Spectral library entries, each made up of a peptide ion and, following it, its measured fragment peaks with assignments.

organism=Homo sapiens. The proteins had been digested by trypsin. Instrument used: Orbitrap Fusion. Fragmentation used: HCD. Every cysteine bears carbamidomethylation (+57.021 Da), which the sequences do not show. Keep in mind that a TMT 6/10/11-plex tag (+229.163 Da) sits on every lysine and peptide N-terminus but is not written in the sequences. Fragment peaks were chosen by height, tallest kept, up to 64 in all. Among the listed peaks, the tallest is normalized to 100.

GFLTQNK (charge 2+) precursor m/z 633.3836
```
110.071|41
120.081|6 immonium F
170.081|6
173.150|6
173.459|23
175.119|21
188.160|6
198.076|16
230.170|100 intact tag
248.181|88
287.191|19 b1
315.259|10
327.118|26
343.254|14
363.745|8
376.276|31 y1
400.275|28
406.265|10 a2
426.187|9
434.260|26 b2
461.793|8
469.822|7
490.319|19 y2
519.308|5
519.351|8 a3
529.309|14
547.345|25 b3
582.869|61
584.828|10
596.327|6
610.422|7
611.348|44
618.378|20 y3
624.334|26
624.880|22
643.400|8
644.338|7
648.391|16 b4
692.329|8
709.454|9
719.426|35 y4
726.483|33
739.454|9
743.415|24
749.403|9
759.366|12
776.452|16 b5
805.879|8
832.511|20 y5
839.570|12
842.399|7
890.501|11 b6
908.507|15
921.443|11
922.446|31
979.581|10 y6
1036.603|24
1091.623|9
1092.622|10
1093.628|12
1107.642|30
1108.639|72
1109.640|82
1110.646|95
```
Assignment confidence: 99%

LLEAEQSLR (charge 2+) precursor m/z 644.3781
```
102.055|4 immonium E
112.087|4 immonium R-NH3
156.113|3
158.092|11 y1-NH3
173.128|4 int SL-CO
173.150|3
173.455|15
173.464|4
175.119|55 y1
176.160|3
186.153|3
188.160|3
198.087|3
201.087|3 int EA
201.123|5 int SL
229.167|3
230.170|65 intact tag
248.181|3
271.177|9 y2-NH3
288.203|6 y2
315.259|27 a1
343.254|49 b1
358.209|7 y3-NH3
375.235|5 y3
393.235|6
428.343|5 a2
456.338|28 b2
485.283|4 y4-H2O
491.775|6
503.293|35 y4
557.386|6 a3
585.381|47 b3
623.366|9
629.372|5
632.334|7 y5
635.373|14 prec-H2O(2+)
635.871|18 prec-H2O(2+) M+1
656.419|37 b4
703.374|45 y6
746.360|11
757.467|10 a5
770.498|4
784.463|3
785.462|59 b5
802.487|5
832.417|28 y7
861.387|4
885.526|4 a6
913.519|30 b6
928.474|4 y8-NH3
945.500|77 y8
965.523|3
972.559|6 a7
982.542|19 b7-H2O
1000.553|34 b7
1058.584|36
1095.618|9 b8-H2O
1112.602|7
1113.610|17
1115.604|13
1129.623|41
1130.622|93
1132.630|95
1133.631|100
```
Assignment confidence: 99%

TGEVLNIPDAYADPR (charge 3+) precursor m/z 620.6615
```
110.071|6
120.081|7
136.076|6 immonium Y
159.091|3
173.455|19
173.465|5
175.119|13 y1
183.149|17 int IP-CO
185.092|3 int PD-CO
200.139|4 int LN-CO
211.144|4 int IP
213.087|7 int PD
228.134|8 int LN
230.170|14 intact tag
233.128|3
248.181|7
255.145|3 y2-NH3
272.171|100 y2
280.165|3
284.124|8 int PDA
295.139|5
298.177|5
303.178|4
316.129|3
323.134|14
362.146|3
376.275|20
391.197|3
402.246|8
408.223|8
436.218|5
442.173|8
460.182|4
504.334|11
517.281|17 b3
531.288|17
585.383|5
588.352|7 a4
592.042|5
595.373|8
595.623|7
616.350|45 b4
633.250|8 int PDAYAD
667.397|16
684.450|10
692.335|8 y6
717.367|21
729.434|29 b5
749.356|13
755.402|3
758.386|5
787.388|3
804.400|48
807.363|7 y7
815.483|7 a6
826.451|3 b6-NH3
843.478|74 b6
866.504|7
904.416|47 y8
917.478|6
939.537|4 b7-NH3
956.561|10 b7
1082.605|3
1084.620|4
```
Assignment confidence: 99%

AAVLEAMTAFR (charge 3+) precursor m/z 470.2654
```
102.055|30 immonium E
104.053|18 immonium M
120.081|7 immonium F
155.082|2 int TA-H2O
158.092|5 y1-NH3
160.079|2
173.092|5 int TA
173.457|9
175.090|7 int AM-CO
175.119|22 y1
183.076|2 int EA-H2O
190.098|4
191.118|4 int AF-CO
201.087|2 int EA
203.085|3 int AM
205.100|3 int MT-CO
215.085|3 int MT-H2O
215.139|3 int LE-CO
219.113|3 int AF
230.170|5 intact tag
233.096|3 int MT
243.134|8 int LE
273.213|3 a1
286.122|6 int AMT-H2O
292.702|4
301.207|11 b1
304.132|4 int AMT
304.155|4 y5-H2O(2+)
305.161|17 y2-NH3
314.117|2
322.187|14 y2
339.672|2 y6-H2O(2+)
344.249|7 a2
357.159|2
357.223|3
371.240|2
372.244|65 b2
376.198|6 y3-NH3
376.275|2
393.224|33 y3
397.154|2
443.318|20 a3
450.246|5
476.261|3 y4-H2O
477.244|5 y4-NH3
494.272|94 y4
504.258|3
556.402|6 a4
583.394|5
584.397|100 b4
607.302|8 y5-H2O
608.298|3
625.313|59 y5
678.340|9 y6-H2O
685.445|10 a5
696.350|64 y6
712.436|4
713.440|88 b5
756.482|2 a6
766.463|2 b6-H2O
784.478|38 b6
789.373|3
807.383|17 y7-H2O
825.394|38 y7
```
Assignment confidence: 99%

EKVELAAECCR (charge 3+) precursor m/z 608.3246
```
110.071|14
133.042|7 immonium C(cam)
136.075|4
149.530|7
149.537|11
149.543|11
149.550|27
149.557|10
149.563|8
149.570|6
173.459|19
175.119|17 y1
230.170|29 intact tag
248.181|32
318.122|7 y2-NH3
359.212|6 b1
376.275|13
394.275|7
408.275|7 b3(2+)
472.295|7
472.795|27 b4(2+)
473.329|9
495.180|10 y3
515.339|4
529.338|13 b5(2+)
551.635|7
552.304|4
564.855|21 b6(2+)
572.969|4
574.865|8
575.366|8
575.865|16
577.989|7
587.308|4
592.822|6
593.991|4
594.311|11
600.375|15 b7(2+)
602.319|6 prec-H2O(3+)
602.991|7
664.895|20 b8(2+)
665.398|21 b8(2+) M+1
695.260|10 y5
698.393|5
699.402|5
720.653|5
730.912|5
732.878|8 y10(2+)
736.173|4
736.397|6 b9-NH3(2+)
744.911|6 b9(2+)
766.296|10 y6
797.401|7
797.909|7
824.915|9
825.445|9
825.904|8
832.919|38
833.419|100
847.920|4
879.382|15 y7
1008.423|8 y8
1508.701|6
1514.726|4
```
Assignment confidence: 99%

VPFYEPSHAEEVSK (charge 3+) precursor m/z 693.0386
```
110.071|76 immonium H
136.076|15 immonium Y
173.454|10
173.463|8
209.103|11 int HA
230.170|73 intact tag
245.128|9 int PF
248.181|9
294.156|7
301.244|37 a1
329.238|80 b1
343.254|9
376.275|33 y1
408.192|9 int PFY
444.265|17
463.308|67 y2
473.328|9
514.783|31 y7(2+)
525.319|8
537.235|14 int PFYE
562.377|52 y3
570.805|7
573.360|25 b3
579.812|20
582.833|42
584.804|18 b8-H2O(2+)
593.809|31 b8(2+)
606.825|29 y9(2+)
629.327|19 b9(2+)
660.892|7
661.393|90
671.372|7
673.415|7 y4-H2O
684.891|7
686.412|7
687.035|13 prec-H2O(3+)
691.420|51 y4
708.428|7 a4
736.424|28 b4
758.369|30 b11(2+)
802.452|12 y5-H2O
807.903|6 b12(2+)
820.462|90 y5
837.471|14 a5
848.435|6
865.467|99 b5
874.940|34 y13(2+)
891.500|100 y6
915.548|22
943.509|12
960.489|6
961.544|15
962.529|8
1021.558|10 a7
1028.559|12 y7
1031.543|21 b7-H2O
1041.585|6
1049.551|57 b7
1058.547|13
1115.592|10 y8
1164.652|6
1212.642|21 y9
1228.642|17
1229.637|17
```
Assignment confidence: 99%